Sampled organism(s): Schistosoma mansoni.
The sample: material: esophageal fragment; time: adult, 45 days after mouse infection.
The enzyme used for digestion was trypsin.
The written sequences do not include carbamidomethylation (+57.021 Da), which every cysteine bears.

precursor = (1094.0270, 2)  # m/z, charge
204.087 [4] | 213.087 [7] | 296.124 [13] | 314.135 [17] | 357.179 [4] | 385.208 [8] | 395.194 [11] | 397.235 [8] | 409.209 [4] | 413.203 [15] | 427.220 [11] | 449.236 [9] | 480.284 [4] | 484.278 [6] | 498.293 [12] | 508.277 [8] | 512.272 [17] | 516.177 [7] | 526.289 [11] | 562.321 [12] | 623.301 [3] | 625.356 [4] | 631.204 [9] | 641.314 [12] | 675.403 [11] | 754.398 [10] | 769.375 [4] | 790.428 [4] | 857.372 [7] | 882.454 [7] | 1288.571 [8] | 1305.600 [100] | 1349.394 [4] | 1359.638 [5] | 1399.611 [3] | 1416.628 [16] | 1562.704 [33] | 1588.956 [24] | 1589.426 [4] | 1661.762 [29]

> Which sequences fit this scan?
IPDTVVEQPCEEDLLNSTK
Probability: 0.99

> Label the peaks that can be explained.
1305.60 (y11); 1562.70 (y13); 1661.76 (y14); 512.27 (internal PDTVV); 314.14 (internal PDT); 1416.63 (y12-NH3); 413.20 (internal PDTV); 296.12 (internal PDT-H2O); 562.32 (y5); 498.29 (a5); 641.31 (internal PDTVVE); 675.40 (y6); 427.22 (b4); 526.29 (b5); 754.40 (b7); 631.20 (internal PCEED); 449.24 (y4); 508.28 (b5-H2O); 1288.57 (y11-NH3); 213.09 (internal PD); 516.18 (internal PCEE); 882.45 (b8); 409.21 (b4-H2O); 790.43 (y7); 625.36 (b6); 357.18 (internal VEQ)

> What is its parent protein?
FERM domain-containing protein (A0A5K4F9X8), residues 538 to 556; the same sequence is also encoded elsewhere (other genes: 2).

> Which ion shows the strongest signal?
The peak at m/z 1305.600 is assigned to y11, which represents the last 11 residues (PCEEDLLNSTK), charge 1+.

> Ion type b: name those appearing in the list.
b4, b5, b6, b7 and b8.